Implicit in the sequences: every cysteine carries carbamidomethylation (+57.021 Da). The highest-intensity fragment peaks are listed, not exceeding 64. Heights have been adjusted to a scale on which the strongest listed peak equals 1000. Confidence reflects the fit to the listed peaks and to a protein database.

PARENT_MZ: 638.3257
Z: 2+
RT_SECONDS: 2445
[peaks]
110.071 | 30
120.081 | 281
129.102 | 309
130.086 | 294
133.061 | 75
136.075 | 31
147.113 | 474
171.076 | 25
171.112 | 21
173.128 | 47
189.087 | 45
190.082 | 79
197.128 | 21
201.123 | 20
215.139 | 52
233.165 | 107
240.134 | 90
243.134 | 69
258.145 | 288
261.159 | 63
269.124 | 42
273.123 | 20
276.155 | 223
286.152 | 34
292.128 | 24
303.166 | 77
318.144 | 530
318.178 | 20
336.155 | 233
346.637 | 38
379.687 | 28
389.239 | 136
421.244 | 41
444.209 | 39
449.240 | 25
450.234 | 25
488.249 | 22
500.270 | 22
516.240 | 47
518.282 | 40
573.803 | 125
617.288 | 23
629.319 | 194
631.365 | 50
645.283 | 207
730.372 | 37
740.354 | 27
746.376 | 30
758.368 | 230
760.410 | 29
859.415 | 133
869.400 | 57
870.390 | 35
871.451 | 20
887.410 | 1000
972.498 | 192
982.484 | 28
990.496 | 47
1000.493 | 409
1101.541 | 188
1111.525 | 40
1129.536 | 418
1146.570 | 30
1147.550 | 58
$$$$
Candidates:
1) ERTEELELEK	low, 50%
2) ERTEELEIEK	low, 50%
I/L variants: identical fragment masses.
Measured neutral mass: 1274.637 Da
Ion assignments under the best match: y1 (147.113) | y2 (276.155) | y3 (389.239) | y4 (518.282) | y5 (631.365) | y6 (760.410) | y8 (990.496) | y9^2 (573.803) | b2 (286.152) | b4 (516.240) | b5 (645.283) | b6 (758.368) | b6^2 (379.687) | b7 (887.410) | b7^2 (444.209) | b8 (1000.493) | b9 (1129.536) | y1-18 (129.102) | y1-17 (130.086) | y2-18 (258.145) | y4-18 (500.270) | b2-17 (269.124) | b6-18 (740.354) | b7-18 (869.400) | b7-17 (870.390) | b8-18 (982.484) | b9-18 (1111.525) | a4 (488.249) | a5 (617.288) | a6 (730.372) | a7 (859.415) | a8 (972.498) | a9 (1101.541) | precursor-18^2 (629.319) | internal EL-28 (215.139) | internal EL (243.134)

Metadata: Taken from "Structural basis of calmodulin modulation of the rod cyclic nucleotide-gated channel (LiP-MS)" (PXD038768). The sample is from Bos taurus. The sample: material: rod outer segment membranes. Proteins were cut into peptides with trypsin. Setup: Orbitrap Exploris 480, HCD.